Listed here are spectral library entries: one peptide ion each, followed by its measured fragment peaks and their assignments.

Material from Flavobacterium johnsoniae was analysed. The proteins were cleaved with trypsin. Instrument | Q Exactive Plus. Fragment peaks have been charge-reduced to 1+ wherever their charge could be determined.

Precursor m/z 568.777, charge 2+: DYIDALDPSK
84.045 [56]
84.081 [72] (imm. K-NH3)
86.097 [779] (imm. L/I)
87.056 [36]
102.055 [29]
104.053 [24]
110.071 [62]
120.081 [143]
129.102 [79] (y1-H2O)
130.086 [29] (y1-NH3)
136.075 [180] (imm. Y)
147.112 [81] (y1)
159.091 [56]
173.128 [30]
175.119 [32]
199.180 [30]
201.123 [34] (int ID-CO)
229.117 [37] (int ID)
230.149 [79]
233.092 [23]
234.144 [34] (y2)
249.159 [38]
251.102 [999] (a2)
258.143 [38]
279.097 [368] (b2)
300.155 [44] (int IDA)
313.186 [48] (y3-H2O)
331.197 [584] (y3)
415.182 [24] (int DALD)
446.224 [115] (y4)
559.310 [76] (y5)
573.309 [35]
630.345 [191] (y6)
736.370 [31]
745.370 [659] (y7)
763.452 [41]
858.453 [300] (y8)
875.531 [23]
876.540 [43]
877.541 [66]
Certainty: very strong, 99%

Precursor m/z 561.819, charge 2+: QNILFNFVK
84.045 [124] (imm. Q-NH3)
84.081 [72] (imm. K-NH3)
86.097 [999] (imm. L/I)
87.056 [124] (imm. N)
91.058 [121]
101.071 [154] (a1)
120.081 [472] (imm. F)
129.102 [172] (y1-H2O)
130.086 [166] (y1-NH3)
136.076 [128]
147.113 [245] (y1)
149.046 [50]
167.055 [212]
197.128 [111]
200.140 [79] (int NI-CO)
225.098 [122] (b2-H2O)
226.082 [122] (b2-NH3)
228.133 [78] (int NI)
239.095 [62]
243.109 [126] (b2)
246.181 [131] (y2)
262.119 [101] (int FN)
294.145 [106]
311.171 [128]
339.165 [180] (b3-NH3)
349.185 [51]
359.028 [110]
393.249 [60] (y3)
409.184 [108] (int FNF)
418.996 [157]
419.578 [52]
475.000 [285]
480.958 [53]
507.285 [76] (y4)
654.357 [371] (y5)
712.374 [144] (b6-H2O)
767.443 [186] (y6)
860.437 [53] (b7-NH3)
880.525 [57] (y7)
1104.620 [409]
Certainty: very strong, 99%

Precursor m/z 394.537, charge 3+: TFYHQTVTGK
84.045 [257] (imm. Q-NH3)
84.081 [664] (imm. K-NH3)
86.097 [801]
101.071 [222] (imm. Q)
110.072 [433] (imm. H)
120.081 [889] (imm. F)
129.102 [999] (y1-H2O)
130.087 [345] (y1-NH3)
136.076 [463] (imm. Y)
147.113 [410] (y1)
152.144 [155]
166.061 [93]
191.118 [83]
201.124 [81] (int TV)
201.955 [76]
203.118 [77]
204.135 [196] (y2)
221.128 [862] (a2)
244.167 [82]
249.100 [87]
266.125 [103] (b4-H2O++)
273.134 [74] (int YH-CO)
283.144 [93]
284.103 [102]
301.130 [309] (int YH)
305.183 [216] (y3)
333.961 [240]
364.126 [198]
365.971 [105]
368.192 [118]
376.706 [103] (y7-H2O++)
458.729 [75] (y8-NH3++)
483.200 [122]
547.310 [116]
612.253 [113]
616.334 [109] (y6-NH3)
633.354 [273] (y6)
770.415 [828] (y7)
933.482 [282] (y8)
1181.021 [502]
Certainty: very strong, 99%

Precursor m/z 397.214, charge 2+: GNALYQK
70.066 [124]
72.082 [224]
84.082 [378] (imm. K-NH3)
86.097 [999] (imm. L/I)
97.830 [69]
101.071 [146] (imm. Q)
110.072 [104]
120.081 [72]
127.050 [250]
129.102 [645] (y1-H2O)
136.076 [372] (imm. Y)
141.066 [82]
141.102 [66]
144.076 [74] (a2)
147.113 [363] (y1)
152.143 [67]
155.045 [205] (b2-NH3)
172.072 [612] (b2)
177.102 [182]
178.054 [74]
181.097 [95]
185.128 [59] (int AL)
186.124 [68]
198.087 [182]
200.140 [136]
226.082 [76] (b3-NH3)
242.187 [58]
243.108 [130] (b3)
257.161 [92] (y2-H2O)
258.144 [177] (y2-NH3)
275.171 [149] (y2)
292.129 [299] (int YQ)
311.172 [469]
338.181 [51] (b4-H2O)
339.167 [49] (b4-NH3)
403.196 [57]
438.235 [638] (y3)
493.232 [107]
551.320 [119] (y4)
622.358 [138] (y5)
Certainty: very strong, 99%

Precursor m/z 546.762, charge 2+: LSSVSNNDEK
86.097 [999] (imm. L/I)
95.898 [24]
116.082 [72]
124.894 [24]
129.102 [57] (y1-H2O)
141.102 [47]
147.113 [33] (y1)
155.118 [29]
159.113 [198] (int SV-CO)
173.128 [295] (a2)
183.112 [80] (b2-H2O)
187.107 [52] (int SV)
194.891 [24]
201.122 [222] (b2)
237.125 [36]
252.134 [76]
258.144 [75] (y2-H2O)
270.144 [215] (b3-H2O)
276.155 [119] (y2)
391.179 [33] (y3)
431.152 [49] (int SNND)
437.696 [128] (y8-H2O++)
469.611 [25]
505.225 [77] (y4)
516.331 [175]
560.186 [38]
580.165 [26]
619.271 [64] (y5)
689.279 [37] (y6-NH3)
706.299 [780] (y6)
726.416 [30]
790.370 [36]
805.359 [127] (y7)
806.373 [31]
816.570 [27]
818.799 [28]
892.398 [555] (y8)
894.383 [33]
918.667 [30]
979.432 [525] (y9)
Certainty: very strong, 99%